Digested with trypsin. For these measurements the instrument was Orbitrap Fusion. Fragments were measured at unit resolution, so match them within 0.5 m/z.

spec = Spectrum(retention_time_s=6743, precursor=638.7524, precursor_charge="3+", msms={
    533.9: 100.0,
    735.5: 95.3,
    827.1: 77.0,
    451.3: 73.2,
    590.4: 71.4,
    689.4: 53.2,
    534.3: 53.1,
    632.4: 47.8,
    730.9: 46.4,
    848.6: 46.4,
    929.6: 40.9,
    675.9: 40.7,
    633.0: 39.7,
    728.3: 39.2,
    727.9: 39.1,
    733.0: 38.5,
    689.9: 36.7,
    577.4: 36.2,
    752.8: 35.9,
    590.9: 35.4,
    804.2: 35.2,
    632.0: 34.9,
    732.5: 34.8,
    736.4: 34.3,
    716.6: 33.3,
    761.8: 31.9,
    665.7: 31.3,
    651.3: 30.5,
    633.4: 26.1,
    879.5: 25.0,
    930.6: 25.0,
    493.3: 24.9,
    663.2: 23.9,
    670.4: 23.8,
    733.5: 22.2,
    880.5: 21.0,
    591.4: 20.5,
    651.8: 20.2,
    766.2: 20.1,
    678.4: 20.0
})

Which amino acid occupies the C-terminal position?
Lysine, symbol K.

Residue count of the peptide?
Residues: 12.

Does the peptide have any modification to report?
Yes. Reportable: a TMTpro tag on the N-terminus and a TMTpro tag on K12.

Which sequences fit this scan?
(tmtpro)-ILATILHLGNLK(tmtpro) (almost certain, 99%)

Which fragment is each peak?
451.3 = y1; 493.3 = y6^2+; 533.9 = b7^2+; 590.4 = b8^2+; 633.0 = precursor-H2O^3+; 675.9 = b10^2+; 678.4 = y3; 733.0 = b11^2+; 735.5 = y4; 736.4 = y4 iso1; 848.6 = y5; 929.6 = b6; 930.6 = b6 iso1

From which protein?
Unconventional myosin-Id (MYO1D, F7GTU3), residues 270 to 281; the same sequence is also encoded elsewhere (other genes: 1).

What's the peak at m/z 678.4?
You are looking at y3 at m/z 678.4, which corresponds to the last 3 residues (NLK), charge 1+.

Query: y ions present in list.
y1, y3, y4, y5 and y6.